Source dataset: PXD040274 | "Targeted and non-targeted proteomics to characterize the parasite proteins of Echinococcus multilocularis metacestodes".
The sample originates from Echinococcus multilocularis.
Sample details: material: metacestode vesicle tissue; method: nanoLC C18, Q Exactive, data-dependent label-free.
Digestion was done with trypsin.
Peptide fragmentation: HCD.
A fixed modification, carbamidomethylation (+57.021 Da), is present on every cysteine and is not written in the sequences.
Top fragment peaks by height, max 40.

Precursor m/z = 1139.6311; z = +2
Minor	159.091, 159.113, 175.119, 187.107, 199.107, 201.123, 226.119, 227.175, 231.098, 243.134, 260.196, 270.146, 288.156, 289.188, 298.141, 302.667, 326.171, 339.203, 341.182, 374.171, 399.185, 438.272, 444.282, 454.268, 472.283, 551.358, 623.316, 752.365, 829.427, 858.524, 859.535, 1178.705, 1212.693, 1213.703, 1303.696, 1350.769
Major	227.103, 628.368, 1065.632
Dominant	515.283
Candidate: LASSLLEDVGDIPIQVLPEAAK [0.90]
Modifications: none | Formula: C102H172N24O34 | Mass error: +0.4 ppm | Share of listed intensity explained: 68% | Cleavages seen: 8 of 21 | Protein match: Talin 2 (EmuJ_001166200, A0A068XTY4) | Organism: Echinococcus multilocularis | Measured neutral mass: 2277.248 Da
Peaks accounted for:
199.107 → PE-CO internal
201.123 → y2-NH3
227.103 → PE internal
227.175 → LL internal
243.134 → LE internal
270.146 → SSL-H2O internal
288.156 → SSL internal
289.188 → y3
298.141 → PEA internal
326.171 → DIP internal
339.203 → PIQ internal
341.182 → b4-H2O
438.272 → PIQV internal
444.282 → a5
454.268 → b5-H2O
472.283 → b5
515.283 → y5
551.358 → PIQVL internal
628.368 → y6
829.427 → b8
1065.632 → y10
1178.705 → y11
1350.769 → y13